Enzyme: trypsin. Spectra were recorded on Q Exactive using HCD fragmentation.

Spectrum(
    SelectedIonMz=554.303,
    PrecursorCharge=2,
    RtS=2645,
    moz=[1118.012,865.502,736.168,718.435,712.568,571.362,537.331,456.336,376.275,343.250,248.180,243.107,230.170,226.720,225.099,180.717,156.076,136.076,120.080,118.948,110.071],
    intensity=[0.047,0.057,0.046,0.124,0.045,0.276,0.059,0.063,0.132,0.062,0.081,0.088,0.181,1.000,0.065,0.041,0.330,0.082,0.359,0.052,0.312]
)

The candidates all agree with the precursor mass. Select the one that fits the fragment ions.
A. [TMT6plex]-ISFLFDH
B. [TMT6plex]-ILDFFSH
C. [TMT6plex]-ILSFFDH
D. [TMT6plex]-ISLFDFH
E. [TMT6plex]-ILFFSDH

Answer: B, [TMT6plex]-ILDFFSH.

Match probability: 99%
Labelled peaks: y1 +H 156.076, y2 +S 243.107, b1 +[TMT6plex]-I 343.250, b2 +L 456.336, b3 +D 571.362, b4 +F 718.435, b5 +F 865.502, y2-H2O 225.099, H immonium 110.071, F immonium 120.080, cleaved tag 230.170